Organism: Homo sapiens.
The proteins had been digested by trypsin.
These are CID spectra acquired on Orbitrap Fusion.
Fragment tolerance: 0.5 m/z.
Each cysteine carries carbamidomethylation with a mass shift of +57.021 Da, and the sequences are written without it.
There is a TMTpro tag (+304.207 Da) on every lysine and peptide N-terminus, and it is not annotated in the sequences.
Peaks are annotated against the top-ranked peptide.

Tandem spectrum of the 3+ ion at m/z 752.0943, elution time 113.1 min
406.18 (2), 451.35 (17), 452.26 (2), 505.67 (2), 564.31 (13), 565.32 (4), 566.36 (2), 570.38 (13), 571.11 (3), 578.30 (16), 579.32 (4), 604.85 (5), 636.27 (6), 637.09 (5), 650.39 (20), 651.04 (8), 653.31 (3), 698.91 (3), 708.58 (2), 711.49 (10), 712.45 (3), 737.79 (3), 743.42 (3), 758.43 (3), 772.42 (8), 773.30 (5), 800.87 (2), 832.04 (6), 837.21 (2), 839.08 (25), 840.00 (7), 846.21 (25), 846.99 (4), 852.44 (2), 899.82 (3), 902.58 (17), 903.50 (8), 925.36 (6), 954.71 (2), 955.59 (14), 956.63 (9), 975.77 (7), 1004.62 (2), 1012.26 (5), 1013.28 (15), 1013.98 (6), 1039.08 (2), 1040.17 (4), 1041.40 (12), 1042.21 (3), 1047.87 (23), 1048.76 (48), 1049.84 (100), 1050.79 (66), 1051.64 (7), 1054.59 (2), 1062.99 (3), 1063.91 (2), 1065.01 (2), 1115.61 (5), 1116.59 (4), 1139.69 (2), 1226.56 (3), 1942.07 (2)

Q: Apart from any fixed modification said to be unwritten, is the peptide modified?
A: Modifications to report: none.

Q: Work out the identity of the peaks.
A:
y1+ +K: 451.35
y2+ +I: 564.31
y3+ +F: 711.49
y5+ +PF: 955.59
y6+ +C: 1115.61
y8++ +KE: 839.08
b1+ +T: 406.18
b3+ +GD: 578.30
b5+ +KE: 1139.69
b5++: 570.38
b6++ +C: 650.39
b7++ +P: 698.91
b8++ +F: 772.42
b9++ +F: 846.21
b10++ +I: 902.58
y1+ iso1: 452.26
y2+ iso1: 565.32
b3+ iso1: 579.32
y3+ iso1: 712.45
y5+ iso1: 956.63
y6+ iso1: 1116.59

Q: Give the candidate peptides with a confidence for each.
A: TGDKECPFFIK, probability 0.99